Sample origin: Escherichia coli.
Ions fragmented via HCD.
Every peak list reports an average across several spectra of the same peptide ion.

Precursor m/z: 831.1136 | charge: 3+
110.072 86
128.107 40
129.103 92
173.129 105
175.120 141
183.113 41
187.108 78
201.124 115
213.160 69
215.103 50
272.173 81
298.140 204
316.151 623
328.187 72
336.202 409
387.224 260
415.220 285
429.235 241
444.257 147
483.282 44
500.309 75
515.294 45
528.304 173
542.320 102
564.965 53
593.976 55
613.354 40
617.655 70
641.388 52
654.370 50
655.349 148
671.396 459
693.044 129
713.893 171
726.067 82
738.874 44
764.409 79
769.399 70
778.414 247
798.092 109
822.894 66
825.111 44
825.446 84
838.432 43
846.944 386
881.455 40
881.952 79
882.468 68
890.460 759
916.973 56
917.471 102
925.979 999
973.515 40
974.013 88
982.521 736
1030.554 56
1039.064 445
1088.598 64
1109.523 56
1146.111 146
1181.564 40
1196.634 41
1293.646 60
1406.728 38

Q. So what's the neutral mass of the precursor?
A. From (m/z − 1.00728) × 3 we get 2490.319 Da.

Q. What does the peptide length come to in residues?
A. 23 residues in total.

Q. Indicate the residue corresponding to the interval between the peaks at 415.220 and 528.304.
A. The observed gap, 113.084, agrees with the residue mass of leucine or isoleucine (L/I), 113.084.

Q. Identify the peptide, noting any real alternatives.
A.
#1 VTDVLLASHENTAQIIDARPATR [confident]

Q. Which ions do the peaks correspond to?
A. [(925.979, "y17 2+"), (890.460, "y16 2+"), (982.521, "y18 2+"), (316.151, "b3"), (671.396, "y6"), (1039.064, "y19 2+"), (336.202, "y6 2+"), (846.944, "y15 2+"), (415.220, "b4"), (387.224, "a4"), (778.414, "y14 2+"), (429.235, "int. TDVL"), (298.140, "b3-H2O"), (528.304, "b5"), (713.893, "y13 2+"), (444.257, "y4"), (1146.111, "y21 2+"), (175.120, "y1"), (201.124, "b2"), (798.092, "y22 3+"), (173.129, "a2"), (917.471, "y17-NH3 2+"), (974.013, "y18-NH3 2+"), (110.072, "Imm-H"), (825.446, "precursor-NH3 3+"), (726.067, "y20 3+"), (881.952, "y16-NH3 2+"), (764.409, "y21 3+"), (187.108, "int. DV-CO"), (500.309, "a5"), (328.187, "int. DVL"), (769.399, "y7-NH3"), (213.160, "int. VL"), (882.468, "y16-NH3 2+ M+1"), (1088.598, "y20 2+"), (1030.554, "y19-NH3 2+"), (916.973, "y17-H2O 2+"), (641.388, "b6"), (215.103, "int. DV"), (654.370, "y6-NH3"), (825.111, "precursor-H2O 3+"), (838.432, "y15-NH3 2+"), (183.113, "b2-H2O"), (1196.634, "y22 2+"), (973.515, "y18-H2O 2+"), (881.455, "y16-H2O 2+")]